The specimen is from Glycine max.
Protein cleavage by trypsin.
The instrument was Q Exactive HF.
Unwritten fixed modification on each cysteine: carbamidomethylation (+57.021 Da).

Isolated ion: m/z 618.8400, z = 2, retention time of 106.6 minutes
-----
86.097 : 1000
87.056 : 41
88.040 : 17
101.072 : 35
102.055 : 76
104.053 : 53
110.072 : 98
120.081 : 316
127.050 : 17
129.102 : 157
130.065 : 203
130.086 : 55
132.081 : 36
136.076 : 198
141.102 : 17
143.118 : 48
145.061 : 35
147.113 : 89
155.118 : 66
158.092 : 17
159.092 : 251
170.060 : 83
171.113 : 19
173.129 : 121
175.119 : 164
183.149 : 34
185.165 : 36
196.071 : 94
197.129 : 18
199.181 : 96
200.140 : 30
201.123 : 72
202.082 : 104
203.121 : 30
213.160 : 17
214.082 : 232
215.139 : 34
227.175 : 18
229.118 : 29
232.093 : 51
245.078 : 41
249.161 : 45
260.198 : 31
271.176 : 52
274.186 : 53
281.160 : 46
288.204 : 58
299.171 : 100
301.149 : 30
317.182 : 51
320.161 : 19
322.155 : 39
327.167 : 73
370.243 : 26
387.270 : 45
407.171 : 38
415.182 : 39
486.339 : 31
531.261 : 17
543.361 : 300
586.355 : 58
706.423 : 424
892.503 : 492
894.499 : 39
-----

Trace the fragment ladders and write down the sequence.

A precursor at m/z 618.8400 with charge 2+ means a neutral mass of 1235.665 Da.

y ions read from the C-terminal end; the starting point is water plus a proton (19.018):
y1 175.119: +156.101 = R
y2 288.204: +113.085 = L/I
y3 387.270: +99.066 = V
y4 486.339: +99.069 = V
y5 543.361: +57.022 = G
y6 706.423: +163.062 = Y
y7 892.503: +186.080 = W
Mass difference, last y ion to MH+: 344.17 = an open gap

b series, N-terminal end first, starting from the mass of a proton (1.007):
b2 145.061: +144.054 = a gap, perhaps G + S
b3 232.093: +87.032 = S
b5 531.261: +299.168 = a gap, perhaps L/I + W

b 232.093 plus y 892.503 differs from the neutral mass plus two protons by 113.08 = L/I

Result: [144.054 Da]SLWYGVVLR, incomplete where a mass is shown. L is written for L/I.

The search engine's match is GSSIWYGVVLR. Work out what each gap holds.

GS weighs 144.053, for the gap of 144.054.
Calculated mass 1235.666 Da; observed 1235.665 Da.

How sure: 0.99
Labelled peaks:
- y1, 175.119
- y2, 288.204
- y3, 387.270
- y4, 486.339
- y5, 543.361
- y6, 706.423
- y7, 892.503
- b2, 145.061
- b3, 232.093
- b5, 531.261
- y1-NH3, 158.092
- y2-NH3, 271.176
- y3-NH3, 370.243
- b2-H2O, 127.050
- b3-H2O, 214.082
- b4-H2O, 327.167
- internal-SI-CO, 173.129
- internal-VL-CO, 185.165
- internal-SI, 201.123
- internal-VL, 213.160
- internal-YGV, 320.161
- internal-WYG, 407.171
- imm. L/I, 86.097
- imm. Y, 136.076
- imm. W, 159.092